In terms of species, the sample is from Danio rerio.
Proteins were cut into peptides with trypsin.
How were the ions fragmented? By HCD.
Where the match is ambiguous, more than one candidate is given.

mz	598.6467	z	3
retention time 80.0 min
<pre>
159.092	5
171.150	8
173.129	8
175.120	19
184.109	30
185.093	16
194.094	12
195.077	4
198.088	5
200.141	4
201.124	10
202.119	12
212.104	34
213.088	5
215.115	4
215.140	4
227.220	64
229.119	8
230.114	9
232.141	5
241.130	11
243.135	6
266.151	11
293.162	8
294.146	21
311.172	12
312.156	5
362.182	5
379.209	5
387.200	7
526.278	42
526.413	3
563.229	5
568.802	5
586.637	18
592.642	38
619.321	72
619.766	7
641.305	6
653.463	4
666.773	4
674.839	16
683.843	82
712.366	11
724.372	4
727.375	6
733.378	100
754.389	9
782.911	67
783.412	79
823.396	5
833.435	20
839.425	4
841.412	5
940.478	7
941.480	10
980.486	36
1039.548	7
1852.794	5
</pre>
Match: QTVVETRPELDFFGR
Probability correct: 99%
Chemical formula: C80H124N22O25
Calculated mass: 1792.9108 Da
Precursor error: +4.2 ppm
Share of listed intensity explained: 71%
Bonds covered: 13 of 14
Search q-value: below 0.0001
Source protein: Chromosome transmission fidelity protein 18 homolog (chtf18, F1QF60)
Location: 887-901
Species: Danio rerio
Measured neutral mass: 1792.918 Da
Order not fixed by the main ion series: P8-E9
Identified fragments: 173.129 internal TV-CO | 175.120 y1 | 201.124 internal TV | 202.119 a2 | 212.104 b2-H2O | 213.088 b2-NH3 | 215.115 y2-NH3 | 215.140 internal EL-CO | 229.119 internal VE | 230.114 b2 | 232.141 y2 | 243.135 internal EL | 311.172 b3-H2O | 312.156 b3-NH3 | 362.182 y3-NH3 | 379.209 y3 | 387.200 internal ETR | 526.278 y4 | 568.802 y9++ | 592.642 prec-H2O+++ | 619.321 y10++ | 641.305 y5 | 674.839 y11-H2O++ | 683.843 y11++ | 724.372 y12-H2O++ | 733.378 y12++ | 754.389 y6 | 782.911 y13++ | 783.412 y13++ 13C | 833.435 y14++ | 980.486 y8